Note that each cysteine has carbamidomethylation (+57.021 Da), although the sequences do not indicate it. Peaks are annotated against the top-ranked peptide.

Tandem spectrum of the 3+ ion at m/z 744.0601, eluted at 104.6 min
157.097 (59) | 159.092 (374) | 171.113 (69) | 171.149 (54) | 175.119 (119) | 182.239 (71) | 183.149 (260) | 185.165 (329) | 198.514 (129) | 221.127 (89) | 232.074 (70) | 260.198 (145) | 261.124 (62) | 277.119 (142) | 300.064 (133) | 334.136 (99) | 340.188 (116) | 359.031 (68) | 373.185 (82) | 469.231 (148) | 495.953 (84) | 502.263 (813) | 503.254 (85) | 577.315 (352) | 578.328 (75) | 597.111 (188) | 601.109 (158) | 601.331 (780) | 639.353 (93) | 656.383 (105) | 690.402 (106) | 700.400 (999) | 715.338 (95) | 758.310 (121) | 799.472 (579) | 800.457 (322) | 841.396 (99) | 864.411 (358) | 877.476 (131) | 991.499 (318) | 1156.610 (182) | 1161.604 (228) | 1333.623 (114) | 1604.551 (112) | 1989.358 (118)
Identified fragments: y1 175.119 | y4 502.263 | y5 601.331 | y6 700.400 | y7 799.472 | b7 864.411 | a2 185.165 | int. PIE 340.188 | int. PIEE 469.231
Assignment: LVEDFLM[+15.9949]PIEEVVVVPTER
Estimated confidence: strong
Next best: n/a
Modifications: oxidation on M7 | Chemical formula: C101H164N22O32S | Monoisotopic mass: 2229.1603 Da | Share of listed intensity explained: 46% | Source protein: Pantoate--beta-alanine ligase (SMACR_03747, A0A8S8ZKS7) | Protein positions: 289-307 | Observed mass: 2229.158 Da | Order not fixed by the main ion series: L1-M7, P8-V12, P16-E18

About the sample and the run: In terms of species, the sample is from Sordaria macrospora. Sample details: strain: R19027 (wild type); genotype: wild type; genome: PRJNA391581; material: mycelium; time: 7 days; medium: BMM liquid medium; method: trypsin digestion, pH 8. Digestion enzyme: trypsin.